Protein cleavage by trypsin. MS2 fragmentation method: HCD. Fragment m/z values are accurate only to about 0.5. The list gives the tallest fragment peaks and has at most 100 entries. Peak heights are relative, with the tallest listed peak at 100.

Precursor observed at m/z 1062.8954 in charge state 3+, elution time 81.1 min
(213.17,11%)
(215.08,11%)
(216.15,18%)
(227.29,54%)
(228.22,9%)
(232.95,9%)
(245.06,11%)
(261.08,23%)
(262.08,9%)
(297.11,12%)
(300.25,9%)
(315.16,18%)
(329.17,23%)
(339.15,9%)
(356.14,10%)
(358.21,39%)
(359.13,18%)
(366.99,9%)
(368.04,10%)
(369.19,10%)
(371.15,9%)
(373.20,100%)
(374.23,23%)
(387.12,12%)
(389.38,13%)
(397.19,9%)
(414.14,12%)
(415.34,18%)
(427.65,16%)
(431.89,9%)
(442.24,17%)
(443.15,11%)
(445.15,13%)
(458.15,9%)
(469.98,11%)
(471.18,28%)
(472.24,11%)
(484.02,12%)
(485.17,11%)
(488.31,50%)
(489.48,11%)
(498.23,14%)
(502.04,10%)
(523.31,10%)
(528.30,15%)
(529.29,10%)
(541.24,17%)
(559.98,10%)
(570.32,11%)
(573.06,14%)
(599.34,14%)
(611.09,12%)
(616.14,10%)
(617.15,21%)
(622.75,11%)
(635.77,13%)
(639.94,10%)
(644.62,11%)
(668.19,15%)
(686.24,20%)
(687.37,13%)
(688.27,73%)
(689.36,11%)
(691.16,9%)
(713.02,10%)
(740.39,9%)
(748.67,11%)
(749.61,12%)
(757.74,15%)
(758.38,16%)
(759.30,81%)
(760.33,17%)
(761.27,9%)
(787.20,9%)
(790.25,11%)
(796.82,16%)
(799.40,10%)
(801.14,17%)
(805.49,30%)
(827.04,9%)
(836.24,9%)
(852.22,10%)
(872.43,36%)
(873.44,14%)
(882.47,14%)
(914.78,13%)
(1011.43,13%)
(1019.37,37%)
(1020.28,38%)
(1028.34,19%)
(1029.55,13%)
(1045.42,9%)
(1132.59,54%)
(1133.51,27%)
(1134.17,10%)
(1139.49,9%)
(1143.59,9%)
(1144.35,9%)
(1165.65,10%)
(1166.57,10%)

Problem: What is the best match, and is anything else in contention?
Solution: IIMLGSAIDDNVANSIVSQLLFLAAEDPEK
Confidence: very strong, 99%

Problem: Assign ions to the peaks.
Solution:
* 227.29 = b2
* 358.21 = b3
* 373.20 = y3
* 374.23 = y3 M+1
* 471.18 = b4 or y4-17
* 488.31 = y4
* 489.48 = y4 M+1
* 528.30 = b5
* 617.15 = y5
* 686.24 = b7
* 688.27 = y6
* 689.36 = y6 M+1
* 759.30 = y7
* 760.33 = y7 M+1
* 799.40 = b8
* 805.49 = b16-18(2+)
* 872.43 = y8
* 873.44 = y8 M+1
* 1019.37 = y9
* 1132.59 = y10
* 1133.51 = y10 M+1
* 1143.59 = b11